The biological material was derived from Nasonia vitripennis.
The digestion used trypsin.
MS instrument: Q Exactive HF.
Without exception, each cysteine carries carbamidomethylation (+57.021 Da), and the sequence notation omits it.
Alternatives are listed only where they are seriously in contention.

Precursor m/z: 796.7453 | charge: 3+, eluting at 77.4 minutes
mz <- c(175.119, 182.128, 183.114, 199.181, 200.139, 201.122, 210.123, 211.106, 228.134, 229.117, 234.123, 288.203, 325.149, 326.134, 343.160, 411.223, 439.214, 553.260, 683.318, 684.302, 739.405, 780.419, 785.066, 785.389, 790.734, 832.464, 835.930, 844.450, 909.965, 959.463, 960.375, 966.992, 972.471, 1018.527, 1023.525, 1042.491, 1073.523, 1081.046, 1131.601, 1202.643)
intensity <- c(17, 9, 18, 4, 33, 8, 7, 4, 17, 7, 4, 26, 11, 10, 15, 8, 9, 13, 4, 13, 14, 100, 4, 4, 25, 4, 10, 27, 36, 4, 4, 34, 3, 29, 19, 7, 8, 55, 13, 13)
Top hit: QVDLNMQPFSGIYRPPGAELR (prob. 99%)
Chemical formula: C106H166N30O31S
Error: +3.5 ppm
Intensity explained: 80%
Bond coverage: 9 of 20
Order taken from the database: Q1-V2, P8-R14, P15-E19
Peaks accounted for: {"780.419": "y14++", "1081.046": "y19++", "909.965": "y16++", "966.992": "y17++", "200.139": "a2", "844.450": "y15++", "288.203": "y2", "790.734": "p-H2O+++", "1023.525": "y18++", "228.134": "b2", "175.119": "y1", "343.160": "b3", "739.405": "y7", "684.302": "b6-NH3", "553.260": "b5-NH3", "325.149": "b3-H2O", "326.134": "b3-NH3", "835.930": "y15-NH3++", "439.214": "b4-NH3", "201.122": "internal DL-CO", "229.117": "internal DL", "1042.491": "b19-NH3++", "210.123": "b2-H2O", "211.106": "b2-NH3", "683.318": "b6-H2O"}